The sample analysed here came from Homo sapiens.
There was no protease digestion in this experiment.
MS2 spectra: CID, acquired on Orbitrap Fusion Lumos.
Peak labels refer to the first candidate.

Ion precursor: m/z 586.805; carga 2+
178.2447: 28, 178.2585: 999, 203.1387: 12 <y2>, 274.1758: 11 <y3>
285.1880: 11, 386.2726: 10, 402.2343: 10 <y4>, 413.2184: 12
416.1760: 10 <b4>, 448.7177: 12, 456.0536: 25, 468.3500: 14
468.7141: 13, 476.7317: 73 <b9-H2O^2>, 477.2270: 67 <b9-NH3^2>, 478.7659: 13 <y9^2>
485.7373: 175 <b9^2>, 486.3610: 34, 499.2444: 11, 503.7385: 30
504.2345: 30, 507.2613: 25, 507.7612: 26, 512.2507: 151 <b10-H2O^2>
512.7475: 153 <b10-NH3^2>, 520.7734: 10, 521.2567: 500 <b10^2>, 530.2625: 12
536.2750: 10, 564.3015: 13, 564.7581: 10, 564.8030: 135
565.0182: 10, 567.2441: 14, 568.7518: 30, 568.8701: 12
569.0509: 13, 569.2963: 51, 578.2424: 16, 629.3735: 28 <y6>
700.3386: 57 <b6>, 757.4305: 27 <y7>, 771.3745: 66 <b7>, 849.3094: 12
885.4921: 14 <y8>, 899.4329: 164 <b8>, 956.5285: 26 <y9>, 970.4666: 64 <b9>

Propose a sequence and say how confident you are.
SEAQQRAQAAL
Confidence: 99%